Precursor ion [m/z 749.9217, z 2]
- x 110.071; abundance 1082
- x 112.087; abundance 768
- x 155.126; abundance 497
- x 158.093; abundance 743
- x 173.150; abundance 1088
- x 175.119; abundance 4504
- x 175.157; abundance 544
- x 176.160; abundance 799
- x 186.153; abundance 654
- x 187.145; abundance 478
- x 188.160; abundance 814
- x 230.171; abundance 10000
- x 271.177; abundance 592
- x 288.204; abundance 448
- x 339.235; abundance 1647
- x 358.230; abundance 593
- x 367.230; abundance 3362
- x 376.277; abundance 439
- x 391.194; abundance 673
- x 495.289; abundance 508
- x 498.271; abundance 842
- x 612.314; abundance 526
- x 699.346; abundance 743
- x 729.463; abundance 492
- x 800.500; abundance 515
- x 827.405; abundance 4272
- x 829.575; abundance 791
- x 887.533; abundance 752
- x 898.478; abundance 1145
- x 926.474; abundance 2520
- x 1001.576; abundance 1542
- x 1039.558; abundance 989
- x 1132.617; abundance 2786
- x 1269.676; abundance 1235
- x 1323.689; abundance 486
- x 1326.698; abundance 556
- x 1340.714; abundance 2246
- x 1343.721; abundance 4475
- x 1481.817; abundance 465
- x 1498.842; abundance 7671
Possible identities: {"(+229.16)-HMNSAGVLATLR": "almost certain"}
Modified residues: a TMT 6/10/11-plex tag on the N-terminus
Error: -0.0 ppm
Share of listed intensity explained: 73%
Backbone bonds with an ion: 10 of 11
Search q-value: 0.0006
Source protein: 3'(2'),5'-bisphosphate nucleotidase 1 (BPNT1, O95861)
Location: 278-289
Taxon: Homo sapiens
Observed mass: 1497.829 Da
Residues whose order the peaks leave open: A9-T10
Annotated peaks: y1+ 175.12, y2+ 288.20, y7+ 729.46, y8+ 800.50, y9+ 887.53, y10+ 1001.58, y11+ 1132.62, b1+ 367.23, b2+ 498.27, b3+ 612.31, b4+ 699.35, b6+ 827.41, b7+ 926.47, b8+ 1039.56, y1-NH3+ 158.09, y2-NH3+ 271.18, a1+ 339.24, a7+ 898.48, parent+ 1498.84, immonium H 110.07, immonium R-NH3 112.09, tag ion 230.17

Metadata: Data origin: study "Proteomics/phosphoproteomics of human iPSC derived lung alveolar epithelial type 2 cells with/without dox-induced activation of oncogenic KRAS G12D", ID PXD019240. Organism(s): Homo sapiens. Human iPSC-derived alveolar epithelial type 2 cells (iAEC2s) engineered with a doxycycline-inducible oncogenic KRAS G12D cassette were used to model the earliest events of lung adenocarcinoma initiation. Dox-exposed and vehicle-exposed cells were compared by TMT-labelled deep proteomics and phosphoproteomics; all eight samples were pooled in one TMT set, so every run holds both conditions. Sample conditions: strain: iPSC line with NKX2-1 GFP and SFTPC tdTomato reporters; material: iPSC-derived alveolar epithelial type 2 cells; genotype: doxycycline-inducible KRAS G12D in AAVS1; extract: whole proteome; tmt mix: doxycycline vs vehicle. Proteolysis was carried out with trypsin. For these measurements the instrument was Q Exactive HF-X. Fragments with a clear isotope pattern were recalculated as singly charged ions.